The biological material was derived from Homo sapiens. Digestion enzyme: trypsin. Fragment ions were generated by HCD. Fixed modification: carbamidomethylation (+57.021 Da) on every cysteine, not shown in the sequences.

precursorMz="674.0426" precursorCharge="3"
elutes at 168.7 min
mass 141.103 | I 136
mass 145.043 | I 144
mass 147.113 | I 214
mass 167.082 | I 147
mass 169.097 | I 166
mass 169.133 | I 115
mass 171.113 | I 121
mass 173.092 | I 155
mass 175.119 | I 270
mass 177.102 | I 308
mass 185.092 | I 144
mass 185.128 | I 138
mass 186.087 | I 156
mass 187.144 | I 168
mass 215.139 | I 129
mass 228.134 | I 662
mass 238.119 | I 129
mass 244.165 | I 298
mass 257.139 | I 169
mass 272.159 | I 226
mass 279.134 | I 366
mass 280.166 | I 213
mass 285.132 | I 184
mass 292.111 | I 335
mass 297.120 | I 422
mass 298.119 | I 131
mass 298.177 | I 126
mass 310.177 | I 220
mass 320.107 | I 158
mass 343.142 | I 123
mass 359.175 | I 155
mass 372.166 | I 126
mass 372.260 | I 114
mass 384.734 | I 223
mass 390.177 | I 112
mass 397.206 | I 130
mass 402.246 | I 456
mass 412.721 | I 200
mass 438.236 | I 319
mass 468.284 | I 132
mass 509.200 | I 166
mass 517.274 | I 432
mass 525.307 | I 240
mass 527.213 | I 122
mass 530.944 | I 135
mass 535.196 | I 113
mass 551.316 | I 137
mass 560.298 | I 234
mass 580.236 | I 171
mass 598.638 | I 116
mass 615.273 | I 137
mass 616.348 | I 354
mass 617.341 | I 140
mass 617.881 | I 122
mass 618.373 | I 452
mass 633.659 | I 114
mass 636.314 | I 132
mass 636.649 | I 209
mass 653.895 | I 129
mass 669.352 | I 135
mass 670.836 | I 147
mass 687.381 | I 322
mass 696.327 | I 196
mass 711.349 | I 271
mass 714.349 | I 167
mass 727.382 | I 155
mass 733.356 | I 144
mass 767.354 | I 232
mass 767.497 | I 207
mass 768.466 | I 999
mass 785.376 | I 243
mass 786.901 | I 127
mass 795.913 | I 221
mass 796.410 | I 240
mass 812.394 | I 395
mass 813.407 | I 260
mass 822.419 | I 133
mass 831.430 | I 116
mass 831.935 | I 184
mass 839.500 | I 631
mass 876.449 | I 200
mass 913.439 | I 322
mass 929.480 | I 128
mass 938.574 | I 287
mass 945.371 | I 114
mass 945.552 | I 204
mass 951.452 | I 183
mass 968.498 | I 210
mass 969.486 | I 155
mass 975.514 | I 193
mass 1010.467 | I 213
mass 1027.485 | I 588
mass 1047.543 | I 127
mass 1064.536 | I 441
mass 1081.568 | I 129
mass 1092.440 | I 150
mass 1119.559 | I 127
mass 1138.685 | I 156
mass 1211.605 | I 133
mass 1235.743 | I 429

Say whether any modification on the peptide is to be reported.
Yes, modified as follows: deamidation on N17.

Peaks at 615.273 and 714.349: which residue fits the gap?
For a gap of 99.076, the match is valine (V), with residue mass 99.068.

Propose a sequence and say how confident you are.
1. QGQETAVAPSLVAPALN(deam)KPK 99%

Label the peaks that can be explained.
y7 768.466 | y8 839.500 | y12²⁺ 618.373 | b11-H2O 1064.536 | y12 1235.743 | b3-NH3 297.120 | y2 244.165 | y9 938.574 | b8 785.376 | PALN(deam)K internal 525.307 | TAV internal 272.159 | y7²⁺ 384.734 | y1 147.113 | PSL-H2O internal 280.166 | b7-H2O 696.327 | b10-H2O 951.452 | b7 714.349 | b2 186.087 | y11 1138.685 | b6 615.273 | PSLVA internal 468.284 | PALN(deam) internal 397.206 | y13²⁺ 653.895 | PSL internal 298.177 | b5-NH3 527.213 | y3 372.260

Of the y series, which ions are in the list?
y1, y2, y3, y7, y8, y9, y11, y12 and y13.